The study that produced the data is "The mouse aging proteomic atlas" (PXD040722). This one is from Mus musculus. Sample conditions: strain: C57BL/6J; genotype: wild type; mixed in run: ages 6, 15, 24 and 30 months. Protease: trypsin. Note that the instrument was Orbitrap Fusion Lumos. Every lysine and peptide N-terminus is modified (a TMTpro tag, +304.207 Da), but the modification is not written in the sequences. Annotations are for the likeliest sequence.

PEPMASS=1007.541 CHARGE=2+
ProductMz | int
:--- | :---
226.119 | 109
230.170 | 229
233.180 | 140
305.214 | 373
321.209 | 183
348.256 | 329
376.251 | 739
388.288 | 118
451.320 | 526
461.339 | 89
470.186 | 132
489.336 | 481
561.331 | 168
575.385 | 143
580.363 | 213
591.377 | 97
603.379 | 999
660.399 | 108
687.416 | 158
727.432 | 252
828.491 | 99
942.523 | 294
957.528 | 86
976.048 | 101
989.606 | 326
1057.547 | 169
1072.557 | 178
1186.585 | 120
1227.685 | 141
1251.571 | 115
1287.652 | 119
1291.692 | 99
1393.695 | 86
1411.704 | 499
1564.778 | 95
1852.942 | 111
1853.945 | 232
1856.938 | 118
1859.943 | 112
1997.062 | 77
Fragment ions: int. PQ at 226.119; whole tag at 305.214; a1 at 348.256; b1 at 376.251; y1 at 451.320; a2 at 461.339; int. PQED at 470.186; b2 at 489.336; a3 at 575.385; y2 at 580.363; b3 at 603.379; y3 at 727.432; b5 at 828.491; y5 at 942.523; b6 at 957.528; y6 at 1057.547; b7 at 1072.557; y7 at 1186.585; b9 at 1287.652; y9-H2O at 1393.695; y9 at 1411.704
Candidate: ALNPQEDSQFEK
Confidence in the match: 0.99
Modifications: only the fixed ones | Molecular formula: C76[13C]14H142N18[15N]4O29 | Theoretical neutral mass: 2013.0664 Da | Explained intensity: 69% | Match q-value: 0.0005 | Protein match: MKI67 FHA domain-interacting nucleolar phosphoprotein (Nifk, Q91VE6) | Location: 13-24 | Protein's organism: Mus musculus | Neutral mass: 2013.067 Da | Residues whose order the peaks leave open: P4-Q5, S8-Q9